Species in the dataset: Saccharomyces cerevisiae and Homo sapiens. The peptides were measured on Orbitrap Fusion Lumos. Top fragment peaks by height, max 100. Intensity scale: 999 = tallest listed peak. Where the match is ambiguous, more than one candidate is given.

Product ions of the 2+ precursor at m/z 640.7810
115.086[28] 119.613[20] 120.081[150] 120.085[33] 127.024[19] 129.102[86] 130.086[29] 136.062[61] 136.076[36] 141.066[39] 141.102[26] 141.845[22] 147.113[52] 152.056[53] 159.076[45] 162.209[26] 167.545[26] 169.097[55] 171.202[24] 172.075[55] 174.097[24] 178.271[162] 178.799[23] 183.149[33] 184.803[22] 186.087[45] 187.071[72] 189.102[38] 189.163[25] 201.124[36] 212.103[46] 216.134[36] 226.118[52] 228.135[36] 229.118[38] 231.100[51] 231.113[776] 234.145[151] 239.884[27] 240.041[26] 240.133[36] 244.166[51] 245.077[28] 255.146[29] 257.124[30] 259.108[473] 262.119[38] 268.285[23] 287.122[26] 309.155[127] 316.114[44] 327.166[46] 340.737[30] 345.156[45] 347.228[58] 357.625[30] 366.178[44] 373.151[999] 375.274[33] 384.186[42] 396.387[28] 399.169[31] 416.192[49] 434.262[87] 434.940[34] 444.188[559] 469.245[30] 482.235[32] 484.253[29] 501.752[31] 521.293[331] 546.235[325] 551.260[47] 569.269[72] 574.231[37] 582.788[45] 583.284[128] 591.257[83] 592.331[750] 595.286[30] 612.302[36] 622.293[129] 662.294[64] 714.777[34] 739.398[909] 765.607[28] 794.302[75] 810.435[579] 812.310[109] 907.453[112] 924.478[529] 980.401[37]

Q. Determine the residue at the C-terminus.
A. Lysine [K].

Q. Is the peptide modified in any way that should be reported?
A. Yes. Modification entry: acetylation on the N-terminus and phosphorylation on S1.

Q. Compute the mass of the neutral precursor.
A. Applying (m/z − 1.00728) × 2 yields 1279.547 Da.

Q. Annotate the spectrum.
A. y1 at 147.113; y2 at 234.145; y3 at 347.228; y4 at 434.262; y5 at 521.293; y6 at 592.331; y7 at 739.398; y8 at 810.435; y9 at 924.478; y1-H2O at 129.102; y1-NH3 at 130.086; y2-H2O at 216.134; y9-NH3 at 907.453; b2-H3PO4 at 259.108; b3-H3PO4 at 373.151; b4-H3PO4 at 444.188; b5-H3PO4 at 591.257; b6-H3PO4 at 662.294; int AS-H2O at 141.066; int AS at 159.076; int NA at 186.087; int SL at 201.124; int FN at 262.119; Imm-F at 120.081

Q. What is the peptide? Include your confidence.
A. (ac)-S(ph)FNAFASSLSK
Estimated probability: 99%